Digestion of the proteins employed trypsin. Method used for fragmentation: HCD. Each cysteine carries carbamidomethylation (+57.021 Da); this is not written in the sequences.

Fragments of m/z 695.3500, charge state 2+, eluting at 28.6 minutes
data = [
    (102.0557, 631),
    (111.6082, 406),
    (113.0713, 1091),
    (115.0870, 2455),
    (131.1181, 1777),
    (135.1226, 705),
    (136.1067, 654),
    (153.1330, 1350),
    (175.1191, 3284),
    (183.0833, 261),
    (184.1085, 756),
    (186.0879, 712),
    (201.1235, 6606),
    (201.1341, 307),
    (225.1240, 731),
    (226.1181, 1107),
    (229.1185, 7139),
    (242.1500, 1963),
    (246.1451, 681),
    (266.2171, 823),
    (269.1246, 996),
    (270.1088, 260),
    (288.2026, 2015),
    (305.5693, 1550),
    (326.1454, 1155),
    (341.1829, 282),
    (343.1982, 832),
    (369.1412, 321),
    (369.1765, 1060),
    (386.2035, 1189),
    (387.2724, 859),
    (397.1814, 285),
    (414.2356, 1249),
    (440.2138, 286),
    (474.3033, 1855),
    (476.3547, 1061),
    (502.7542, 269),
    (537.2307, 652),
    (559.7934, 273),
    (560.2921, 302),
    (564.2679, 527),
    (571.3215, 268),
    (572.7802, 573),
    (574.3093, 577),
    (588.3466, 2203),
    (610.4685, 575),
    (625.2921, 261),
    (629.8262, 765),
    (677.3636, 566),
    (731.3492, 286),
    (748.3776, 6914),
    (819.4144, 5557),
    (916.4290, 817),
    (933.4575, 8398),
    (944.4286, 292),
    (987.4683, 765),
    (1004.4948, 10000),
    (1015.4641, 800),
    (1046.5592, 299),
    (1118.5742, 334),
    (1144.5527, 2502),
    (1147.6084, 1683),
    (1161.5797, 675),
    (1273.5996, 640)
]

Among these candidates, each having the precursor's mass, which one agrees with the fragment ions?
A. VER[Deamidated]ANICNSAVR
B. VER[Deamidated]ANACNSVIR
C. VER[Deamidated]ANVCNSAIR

B, VER[Deamidated]ANACNSVIR. Ion types: b and y; matched: 8 for A, 13 for B and 10 for C.

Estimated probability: 0.90
Fragment assignments: y(9) at 1004.4948 | y(8) at 933.4575 | b(2) at 229.1185 | y(6) at 748.3776 | a(2) at 201.1235 | y(7) at 819.4144 | y(1) at 175.1191 | y(10)-NH3 at 1144.5527 | y(5) at 588.3466 | y(2) at 288.2026 | y(4) at 474.3033 | internal NSVI at 414.2356 | b(3) at 386.2035 | b(3)-NH3 at 369.1765 | y(3) at 387.2724 | y(8)-NH3 at 916.4290 | y(9)-NH3 at 987.4683 | internal AN at 186.0879 | y(10) at 1161.5797 | y(11)-NH3 at 1273.5996 | Imm-E at 102.0557 | y(10)-NH3(2+) at 572.7802 | b(4)-NH3 at 440.2138 | y(6)-NH3 at 731.3492 | y(9)(2+) at 502.7542 | y(5)-NH3 at 571.3215 | b(6)-NH3 at 625.2921